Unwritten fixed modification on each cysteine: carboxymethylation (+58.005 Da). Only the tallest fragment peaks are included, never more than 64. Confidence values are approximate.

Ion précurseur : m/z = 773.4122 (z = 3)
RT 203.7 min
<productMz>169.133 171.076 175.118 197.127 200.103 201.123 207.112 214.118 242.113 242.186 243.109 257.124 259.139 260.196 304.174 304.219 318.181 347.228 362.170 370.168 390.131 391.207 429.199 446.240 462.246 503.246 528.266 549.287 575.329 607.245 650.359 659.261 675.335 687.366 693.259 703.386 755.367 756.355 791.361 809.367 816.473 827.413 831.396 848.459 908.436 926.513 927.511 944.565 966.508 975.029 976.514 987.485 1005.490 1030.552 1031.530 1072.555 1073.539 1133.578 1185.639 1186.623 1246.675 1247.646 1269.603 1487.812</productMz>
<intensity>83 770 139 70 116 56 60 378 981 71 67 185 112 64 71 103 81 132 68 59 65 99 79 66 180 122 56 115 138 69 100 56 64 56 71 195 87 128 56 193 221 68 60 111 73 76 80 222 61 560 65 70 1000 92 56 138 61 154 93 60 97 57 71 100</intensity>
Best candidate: [Acetyl]-AGAQPGVHALQLKPVCVSDSLK (99%)
PTMs: acetylation on the N-terminus | Calculated monoisotopic mass: 2317.2100 Da | Precursor error: +2.0 ppm | Cleavages seen: 14 of 21 | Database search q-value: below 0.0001 | Measured neutral mass: 2317.215 Da | Residues whose order the peaks leave open: A1-G2, G6-V7, H8-A9, L10-Q11, C16-V17, S18-D19, L21-K22
Fragment ions:
ion	m/z
y9	1005.490
b3	242.113
b2	171.076
y18^2	975.029
a3	214.118
y7	809.367
GAQ internal	257.124
PGVHA internal	462.246
y10	1133.578
b11	1072.555
PGVHAL internal	575.329
y3	347.228
y9^2	503.246
AQ internal	200.103
y5	549.287
y15^2	848.459
y13	1487.812
PGVH internal	391.207
y11	1246.675
b12	1185.639
y19-17^2	1030.552
PV-28 internal	169.133
y17^2	926.513
y8	908.436
y2-18	242.186
PV internal	197.127
y9-18	987.485
b16-17^2	827.413
y2	260.196
y18-17^2	966.508
b9	831.396
b4	370.168
SL internal	201.123
y7-18	791.361
b11-17^2	528.266

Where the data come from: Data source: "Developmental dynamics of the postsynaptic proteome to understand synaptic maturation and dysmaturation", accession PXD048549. The study covers Callithrix jacchus and Mus musculus. Sample conditions: health: normal; time: adult; extract: postsynaptic density fraction. Proteins were subjected to digestion with trypsin. The peptide ions were fragmented by HCD; the mass spectrometer was Q Exactive HF-X.